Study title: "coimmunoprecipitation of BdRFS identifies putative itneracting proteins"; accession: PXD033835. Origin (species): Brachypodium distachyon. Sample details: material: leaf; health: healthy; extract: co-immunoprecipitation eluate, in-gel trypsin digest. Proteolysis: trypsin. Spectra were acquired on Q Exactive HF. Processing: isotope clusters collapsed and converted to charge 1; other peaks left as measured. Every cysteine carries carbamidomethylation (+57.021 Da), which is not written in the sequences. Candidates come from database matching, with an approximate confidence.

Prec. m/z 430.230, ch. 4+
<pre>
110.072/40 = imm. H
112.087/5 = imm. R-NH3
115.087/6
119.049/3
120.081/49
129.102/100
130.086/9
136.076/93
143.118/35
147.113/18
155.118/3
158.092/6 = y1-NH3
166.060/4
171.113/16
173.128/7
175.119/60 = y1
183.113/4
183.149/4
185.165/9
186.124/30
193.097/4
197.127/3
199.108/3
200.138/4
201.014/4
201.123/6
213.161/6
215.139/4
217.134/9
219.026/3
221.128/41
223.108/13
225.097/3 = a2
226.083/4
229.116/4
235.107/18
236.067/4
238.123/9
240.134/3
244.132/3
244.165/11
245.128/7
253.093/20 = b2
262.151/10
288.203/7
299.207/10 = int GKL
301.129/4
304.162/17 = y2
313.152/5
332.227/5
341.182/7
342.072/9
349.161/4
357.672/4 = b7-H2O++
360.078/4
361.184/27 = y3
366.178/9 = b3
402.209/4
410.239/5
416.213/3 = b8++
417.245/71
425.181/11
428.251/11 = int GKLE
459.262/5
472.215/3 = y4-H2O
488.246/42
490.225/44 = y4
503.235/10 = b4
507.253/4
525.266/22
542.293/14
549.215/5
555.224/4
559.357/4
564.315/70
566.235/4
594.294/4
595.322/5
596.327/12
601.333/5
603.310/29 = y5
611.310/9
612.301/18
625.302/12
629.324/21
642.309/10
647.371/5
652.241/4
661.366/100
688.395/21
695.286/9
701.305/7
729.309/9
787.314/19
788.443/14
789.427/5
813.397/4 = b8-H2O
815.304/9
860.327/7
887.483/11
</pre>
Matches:
  DHIHAGTVVGKLEGER (99%)
Calculated monoisotopic mass: 1716.8907 Da
Explained intensity: 20%
Backbone bonds with an ion: 9 of 15
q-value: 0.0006
Measured neutral mass: 1716.891 Da